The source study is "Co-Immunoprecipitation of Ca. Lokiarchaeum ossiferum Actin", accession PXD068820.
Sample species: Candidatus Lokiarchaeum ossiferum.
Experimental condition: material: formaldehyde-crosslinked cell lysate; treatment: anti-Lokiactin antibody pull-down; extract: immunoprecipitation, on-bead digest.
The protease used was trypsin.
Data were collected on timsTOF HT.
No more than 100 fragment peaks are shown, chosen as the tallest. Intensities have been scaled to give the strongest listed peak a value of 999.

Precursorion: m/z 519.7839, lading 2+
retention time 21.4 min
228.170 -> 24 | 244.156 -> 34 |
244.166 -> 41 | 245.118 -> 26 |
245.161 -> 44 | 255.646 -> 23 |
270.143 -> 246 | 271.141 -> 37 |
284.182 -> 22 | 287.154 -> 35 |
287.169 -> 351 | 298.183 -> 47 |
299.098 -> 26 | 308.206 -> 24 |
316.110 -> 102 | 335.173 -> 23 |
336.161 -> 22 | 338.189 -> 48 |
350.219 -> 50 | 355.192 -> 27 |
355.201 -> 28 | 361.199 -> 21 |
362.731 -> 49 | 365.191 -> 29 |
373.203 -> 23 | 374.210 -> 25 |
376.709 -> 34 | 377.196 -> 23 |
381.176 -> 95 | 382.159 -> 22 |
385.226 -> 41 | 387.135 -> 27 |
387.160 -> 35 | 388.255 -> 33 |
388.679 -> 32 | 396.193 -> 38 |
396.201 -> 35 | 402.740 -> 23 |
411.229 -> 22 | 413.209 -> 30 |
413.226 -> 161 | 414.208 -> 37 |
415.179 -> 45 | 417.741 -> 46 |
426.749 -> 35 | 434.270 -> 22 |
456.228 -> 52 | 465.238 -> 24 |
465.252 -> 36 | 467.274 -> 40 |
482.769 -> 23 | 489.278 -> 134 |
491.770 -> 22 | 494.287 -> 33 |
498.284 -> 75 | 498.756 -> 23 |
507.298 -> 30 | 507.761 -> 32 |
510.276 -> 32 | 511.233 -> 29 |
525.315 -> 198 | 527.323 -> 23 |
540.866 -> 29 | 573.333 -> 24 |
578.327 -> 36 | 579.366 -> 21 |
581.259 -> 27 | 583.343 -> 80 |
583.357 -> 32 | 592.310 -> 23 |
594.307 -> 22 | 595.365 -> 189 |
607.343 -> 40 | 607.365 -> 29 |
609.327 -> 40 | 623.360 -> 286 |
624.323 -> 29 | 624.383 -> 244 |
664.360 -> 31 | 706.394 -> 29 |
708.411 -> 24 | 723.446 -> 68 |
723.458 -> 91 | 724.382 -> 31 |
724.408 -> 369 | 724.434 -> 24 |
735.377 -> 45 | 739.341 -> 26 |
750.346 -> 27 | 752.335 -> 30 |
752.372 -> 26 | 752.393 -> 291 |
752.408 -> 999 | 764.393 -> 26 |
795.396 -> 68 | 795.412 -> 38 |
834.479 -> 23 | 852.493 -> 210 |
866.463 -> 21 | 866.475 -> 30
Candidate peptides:
#1 GEEVVHIQK - 99%
Formula: C45H75N13O15; Calculated monoisotopic mass: 1037.5506 Da; Mass error: +2.6 ppm; Intensity explained: 16%; Cleavages seen: 6 of 8; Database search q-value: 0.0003; Source protein: Uncharacterized protein (NEF87_005032, A0ABY6I0W5); Species: Candidatus Lokiarchaeum; Neutral mass: 1037.553 Da
Marked peaks:
316.110,b3
388.255,y3
415.179,b4
417.741,y7-H2O^2
426.749,y7^2
525.315,y4
607.365,y5-NH3
624.383,y5
723.446,y6
764.393,b7
834.479,y7-H2O
852.493,y7